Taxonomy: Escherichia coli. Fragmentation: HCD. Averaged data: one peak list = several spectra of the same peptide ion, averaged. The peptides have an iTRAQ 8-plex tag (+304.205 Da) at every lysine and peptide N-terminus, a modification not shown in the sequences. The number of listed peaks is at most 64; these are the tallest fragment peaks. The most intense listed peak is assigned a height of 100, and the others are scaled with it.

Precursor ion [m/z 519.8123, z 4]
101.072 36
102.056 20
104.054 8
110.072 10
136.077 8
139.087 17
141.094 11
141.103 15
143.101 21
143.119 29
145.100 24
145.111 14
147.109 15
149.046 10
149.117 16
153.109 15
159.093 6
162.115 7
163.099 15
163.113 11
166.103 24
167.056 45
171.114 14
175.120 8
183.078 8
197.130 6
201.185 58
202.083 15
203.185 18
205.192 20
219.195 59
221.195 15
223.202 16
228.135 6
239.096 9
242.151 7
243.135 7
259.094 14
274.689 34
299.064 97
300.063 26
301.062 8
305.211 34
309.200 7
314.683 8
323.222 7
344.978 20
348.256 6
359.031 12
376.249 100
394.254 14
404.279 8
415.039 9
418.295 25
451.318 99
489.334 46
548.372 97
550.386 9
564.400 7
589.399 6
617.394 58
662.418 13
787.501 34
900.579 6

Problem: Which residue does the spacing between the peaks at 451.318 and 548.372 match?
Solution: Delta = 97.054; match: proline (P) (residue mass 97.053).

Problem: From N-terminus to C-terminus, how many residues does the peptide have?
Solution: Residue count: 14.

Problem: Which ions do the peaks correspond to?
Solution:
- imm Q, 101.07
- imm E, 102.06
- y2 2+, 274.69
- tag ion, 305.21
- a1, 348.26
- b1, 376.25
- y1, 451.32
- b2, 489.33
- y2, 548.37
- a3, 589.40
- b3, 617.39
- y3, 662.42
- b5, 787.50
- b6, 900.58

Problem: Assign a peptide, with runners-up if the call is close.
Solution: {"ALQLGIEASNINPK": "confident"}

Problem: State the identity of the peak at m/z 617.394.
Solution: The ion b3 accounts for m/z 617.394: the first 3 residues (ALQ), charge 1+.

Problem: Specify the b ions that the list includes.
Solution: b1, b2, b3, b5 and b6.